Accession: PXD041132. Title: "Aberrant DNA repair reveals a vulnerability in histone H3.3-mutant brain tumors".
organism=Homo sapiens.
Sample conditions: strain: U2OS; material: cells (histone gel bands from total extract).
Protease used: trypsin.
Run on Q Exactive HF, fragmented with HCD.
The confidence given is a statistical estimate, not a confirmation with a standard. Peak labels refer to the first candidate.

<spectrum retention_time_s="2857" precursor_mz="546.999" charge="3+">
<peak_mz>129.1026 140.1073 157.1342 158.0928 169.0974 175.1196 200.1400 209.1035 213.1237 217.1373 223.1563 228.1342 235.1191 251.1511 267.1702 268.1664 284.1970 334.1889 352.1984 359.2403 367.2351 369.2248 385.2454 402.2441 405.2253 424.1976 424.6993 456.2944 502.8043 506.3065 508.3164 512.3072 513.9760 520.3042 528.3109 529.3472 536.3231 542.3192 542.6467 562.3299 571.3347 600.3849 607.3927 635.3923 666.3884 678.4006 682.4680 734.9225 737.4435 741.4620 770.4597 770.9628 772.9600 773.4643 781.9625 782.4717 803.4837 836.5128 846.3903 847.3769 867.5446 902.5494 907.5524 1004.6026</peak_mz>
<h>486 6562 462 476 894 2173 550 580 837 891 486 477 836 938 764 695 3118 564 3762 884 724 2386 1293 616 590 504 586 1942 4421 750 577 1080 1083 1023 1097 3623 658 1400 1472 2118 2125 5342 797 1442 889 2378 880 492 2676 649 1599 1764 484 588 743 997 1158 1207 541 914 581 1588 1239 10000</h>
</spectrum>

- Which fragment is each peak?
  y10 = 1004.6026 | y6 = 600.3849 | y10(2+) = 502.8043 | internal-TLH = 352.1984 | y5 = 529.3472 | b2 = 284.1970 | y7 = 737.4435 | y7(2+) = 369.2248 | y13(2+) = 678.4006 | y1 = 175.1196 | y11(2+) = 571.3347 | y14(2+)+i = 770.9628 | y14(2+) = 770.4597 | b8 = 902.5494 | b5 = 635.3923 | b3 = 385.2454 | y9 = 907.5524 | y8 = 836.5128 | b7 = 803.4837 | y14(3+) = 513.9760 | b9(2+) = 520.3042 | internal-LH = 251.1511 | internal-PA = 169.0974 | y3 = 359.2403 | internal-HP = 235.1191 | a5 = 607.3927 | b2-NH3 = 267.1702 | b3-H2O = 367.2351 | internal-PAV = 268.1664 | internal-K[Propionyl]TLH = 536.3231 | b7(2+) = 402.2441 | internal-HPAV = 405.2253 | internal-HA = 209.1035 | internal-TLH-H2O = 334.1889 | internal-LH-CO = 223.1563 | y1-NH3 = 158.0928

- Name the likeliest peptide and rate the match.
  #1 VK[Propionyl]TLHPAVHAGILAR (very likely, 90%)